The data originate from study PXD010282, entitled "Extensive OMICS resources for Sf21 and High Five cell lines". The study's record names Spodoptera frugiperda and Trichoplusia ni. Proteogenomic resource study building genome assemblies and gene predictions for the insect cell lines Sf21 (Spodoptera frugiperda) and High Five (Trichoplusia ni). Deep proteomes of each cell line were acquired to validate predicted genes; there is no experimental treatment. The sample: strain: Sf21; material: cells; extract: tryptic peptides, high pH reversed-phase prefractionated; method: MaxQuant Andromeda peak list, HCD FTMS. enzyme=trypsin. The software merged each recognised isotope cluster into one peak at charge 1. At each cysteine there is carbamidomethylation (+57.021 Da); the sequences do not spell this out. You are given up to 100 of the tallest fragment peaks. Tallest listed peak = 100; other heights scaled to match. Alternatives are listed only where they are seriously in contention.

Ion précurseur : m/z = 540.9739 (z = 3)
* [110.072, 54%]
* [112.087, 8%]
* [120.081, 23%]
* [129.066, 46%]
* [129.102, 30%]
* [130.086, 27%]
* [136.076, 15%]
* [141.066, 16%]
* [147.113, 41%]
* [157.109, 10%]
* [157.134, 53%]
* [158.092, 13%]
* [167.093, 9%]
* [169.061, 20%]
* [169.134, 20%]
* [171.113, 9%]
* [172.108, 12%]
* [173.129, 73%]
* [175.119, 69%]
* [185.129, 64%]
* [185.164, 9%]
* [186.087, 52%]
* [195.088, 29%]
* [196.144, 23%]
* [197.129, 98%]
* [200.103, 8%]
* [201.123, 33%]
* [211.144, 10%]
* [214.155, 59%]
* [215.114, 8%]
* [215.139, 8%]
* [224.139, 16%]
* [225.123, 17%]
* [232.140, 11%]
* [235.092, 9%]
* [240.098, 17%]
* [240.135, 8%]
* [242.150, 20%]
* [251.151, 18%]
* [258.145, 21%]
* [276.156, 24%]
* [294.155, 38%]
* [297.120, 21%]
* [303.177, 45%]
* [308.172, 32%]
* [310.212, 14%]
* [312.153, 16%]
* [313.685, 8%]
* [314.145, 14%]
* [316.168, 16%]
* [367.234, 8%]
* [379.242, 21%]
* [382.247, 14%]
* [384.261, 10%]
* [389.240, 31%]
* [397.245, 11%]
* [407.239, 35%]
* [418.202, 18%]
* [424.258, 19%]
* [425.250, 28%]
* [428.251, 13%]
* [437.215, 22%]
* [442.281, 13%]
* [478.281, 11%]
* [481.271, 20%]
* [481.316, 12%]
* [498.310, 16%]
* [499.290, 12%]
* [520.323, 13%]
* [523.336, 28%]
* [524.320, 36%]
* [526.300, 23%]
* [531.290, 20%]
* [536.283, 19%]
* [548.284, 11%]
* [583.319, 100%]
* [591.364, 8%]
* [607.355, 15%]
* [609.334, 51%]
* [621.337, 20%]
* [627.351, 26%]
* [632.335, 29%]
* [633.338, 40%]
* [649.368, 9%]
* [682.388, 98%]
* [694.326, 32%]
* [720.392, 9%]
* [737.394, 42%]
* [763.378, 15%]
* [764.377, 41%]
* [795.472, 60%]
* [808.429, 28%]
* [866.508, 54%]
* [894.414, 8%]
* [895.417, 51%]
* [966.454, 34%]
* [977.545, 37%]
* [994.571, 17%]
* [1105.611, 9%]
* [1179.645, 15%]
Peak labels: 147.11 y1 +K, 276.16 y2 +E, 389.24 y3 +L, 526.30 y4 +H, 583.32 y5 +G, 682.39 y6 +V, 795.47 y7 +L, 866.51 y8 +A, 994.57 y9 +Q, 1179.65 y11 +GQ, 242.15 b2 +QL, 499.29 b5 +SLG, 627.35 b6 +Q, 129.10 y1-H2O, 130.09 y1-NH3, 258.15 y2-H2O, 425.25 y8-NH3++, 977.55 y9-NH3, 1105.61 y10-NH3, 224.14 b2-H2O, 225.12 b2-NH3, 312.15 b3-NH3, 424.26 b4-H2O, 481.27 b5-H2O, 609.33 b6-H2O, 737.39 b7-H2O, 808.43 b8-H2O, 214.16 a2, 294.16 internal VGH, 308.17 internal GHL, 314.15 internal GQQ, 407.24 internal LVGH, 437.22 internal GHLE, 110.07 imm H
Ranking:
#1 QLSLGQQALVGHLEK: confident, 99%
Theoretical neutral mass: 1619.8995 Da
Matched intensity: 43%
Backbone bonds with an ion: 12 of 14
Residues whose order the peaks leave open: Q1-L2, S3-L4